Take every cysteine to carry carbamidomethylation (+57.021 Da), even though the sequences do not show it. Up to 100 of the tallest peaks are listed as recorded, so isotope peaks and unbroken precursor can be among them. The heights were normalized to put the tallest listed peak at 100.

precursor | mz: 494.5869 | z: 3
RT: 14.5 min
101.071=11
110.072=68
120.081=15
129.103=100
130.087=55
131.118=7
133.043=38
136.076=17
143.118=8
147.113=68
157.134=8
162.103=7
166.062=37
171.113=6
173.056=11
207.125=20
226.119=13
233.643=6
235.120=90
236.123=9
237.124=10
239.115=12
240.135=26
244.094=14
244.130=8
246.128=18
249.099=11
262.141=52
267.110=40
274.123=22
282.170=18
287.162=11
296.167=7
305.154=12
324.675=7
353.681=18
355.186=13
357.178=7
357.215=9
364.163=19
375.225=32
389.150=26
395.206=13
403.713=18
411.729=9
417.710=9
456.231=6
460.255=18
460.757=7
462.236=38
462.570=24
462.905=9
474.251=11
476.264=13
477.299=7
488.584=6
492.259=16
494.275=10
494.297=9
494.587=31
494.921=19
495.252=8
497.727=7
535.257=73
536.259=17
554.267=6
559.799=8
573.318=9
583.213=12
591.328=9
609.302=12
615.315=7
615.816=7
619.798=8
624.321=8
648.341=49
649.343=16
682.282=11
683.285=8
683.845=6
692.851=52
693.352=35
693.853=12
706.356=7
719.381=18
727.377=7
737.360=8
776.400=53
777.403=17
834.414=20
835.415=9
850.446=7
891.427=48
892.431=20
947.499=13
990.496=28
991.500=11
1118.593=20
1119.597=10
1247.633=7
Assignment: PHEKVDGALCLDK - 0.99
Modified residues: only the fixed ones | Bonds covered: 12 of 12 | Precursor neutral mass: 1480.739 Da
Ions assigned: y1-H2O (129.103); b2 (235.120); y4 (535.257); y1 (147.113); immonium H (110.072); y1-NH3 (130.087); y7 (776.400); y2 (262.141); y12^2 (692.851); y5 (648.341); y8 (891.427); int. HE (267.110); immonium C(cam) (133.043); y12^3 (462.236); y12^2+i (693.352); y3 (375.225); prec^3 (494.587); y9 (990.496); int. CLD (389.150); y12^3+i (462.570); int. LC (274.123); y10 (1118.593); b8 (834.414); y8+i (892.431); a2 (207.125); b3 (364.163); prec^3+i (494.921); int. LC-CO (246.128); b6^2 (353.681); y6 (719.381); y7+i (777.403); y4+i (536.259); b4 (492.259); y5+i (649.343); int. DGA (244.094); b9 (947.499); int. HEK (395.206); int. HE-CO (239.115); y12^2+2i (693.853); y9+i (991.500); int. DG (173.056); b5-H2O^2 (287.162); b9^2 (474.251); int. HE-H2O (249.099); y10+i (1119.597); int. HEKV (494.275); y12^3+2i (462.905); b2+i (236.123); y3-H2O (357.215); b5-H2O (573.318); b8^2 (417.710); b8+i (835.415); b5 (591.328); y11^2 (624.321); prec^3+2i (495.252); y2-H2O (244.130); y10^2 (559.799); y11-H2O^2 (615.315); b5^2 (296.167); y11 (1247.633); y5^2 (324.675); b6 (706.356); int. DGAL (357.178); y11-H2O^2+i (615.816); y12-H2O^2 (683.845); prec-H2O^3 (488.584); b10^2 (554.267)

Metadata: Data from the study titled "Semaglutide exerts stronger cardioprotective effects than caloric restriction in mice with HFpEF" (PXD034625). This sample is of Mus musculus origin. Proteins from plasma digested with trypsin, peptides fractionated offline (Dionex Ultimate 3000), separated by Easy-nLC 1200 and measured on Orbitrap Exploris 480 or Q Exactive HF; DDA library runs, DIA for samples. Conditions of this sample: material: blood plasma. Digestion of the proteins employed trypsin. Tandem mass spectra were obtained by HCD.